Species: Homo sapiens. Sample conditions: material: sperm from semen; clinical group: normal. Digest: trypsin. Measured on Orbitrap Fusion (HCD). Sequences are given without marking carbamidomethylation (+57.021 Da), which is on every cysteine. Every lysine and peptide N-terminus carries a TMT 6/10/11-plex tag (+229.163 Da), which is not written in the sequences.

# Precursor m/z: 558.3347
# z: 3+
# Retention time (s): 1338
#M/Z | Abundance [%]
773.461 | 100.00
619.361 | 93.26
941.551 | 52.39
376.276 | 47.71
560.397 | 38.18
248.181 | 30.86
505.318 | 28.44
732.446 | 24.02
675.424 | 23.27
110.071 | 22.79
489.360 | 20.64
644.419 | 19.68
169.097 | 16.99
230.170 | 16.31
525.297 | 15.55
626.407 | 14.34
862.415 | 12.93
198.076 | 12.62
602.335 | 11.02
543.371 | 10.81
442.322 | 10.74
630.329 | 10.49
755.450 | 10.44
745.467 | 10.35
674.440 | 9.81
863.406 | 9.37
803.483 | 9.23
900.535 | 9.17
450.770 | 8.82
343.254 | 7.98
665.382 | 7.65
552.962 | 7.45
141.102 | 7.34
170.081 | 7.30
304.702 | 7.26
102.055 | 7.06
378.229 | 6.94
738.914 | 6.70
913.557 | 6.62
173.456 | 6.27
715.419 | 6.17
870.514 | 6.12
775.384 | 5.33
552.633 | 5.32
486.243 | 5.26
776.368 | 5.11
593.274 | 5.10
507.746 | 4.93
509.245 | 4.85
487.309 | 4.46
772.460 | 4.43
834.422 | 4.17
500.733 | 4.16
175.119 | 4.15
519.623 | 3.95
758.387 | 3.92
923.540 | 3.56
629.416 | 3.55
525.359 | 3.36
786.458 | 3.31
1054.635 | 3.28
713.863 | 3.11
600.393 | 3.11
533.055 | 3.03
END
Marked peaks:
- y1 +K, 376.276
- y2 +E, 505.318
- y3 +N, 619.361
- y4 +I, 732.446
- y5 +A, 803.483
- y6 +P, 900.535
- y6 2+, 450.770
- b1 +L, 343.254
- b2 +V, 442.322
- b3 +T, 543.371
- b4 +T, 644.419
- b5 +E, 773.461
- b6 +P, 870.514
- b7 +A, 941.551
- b8 +I, 1054.635
- y2-H2O, 487.309
- y3-NH3, 602.335
- y4-NH3, 715.419
- y5-NH3, 786.458
- b3-H2O, 525.359
- b4-H2O, 626.407
- b5-H2O, 755.450
- b7-H2O, 923.540
- a5, 745.467
- a7, 913.557
- PA-CO internal, 141.102
- PA internal, 169.097
- imm E, 102.055
- tag ion, 230.170
Peptide candidates: {"LVTTEPAINEK": "high, 99%"}
Elemental formula: C69[13C]8H131N15[15N]2O23 | Calculated monoisotopic mass: 1671.9813 Da | Mass error: +0.6 ppm | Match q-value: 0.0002 | Protein match: Kinesin-like protein KIF9 (KIF9, Q9HAQ2) | Residues: 339-349 | Species: Homo sapiens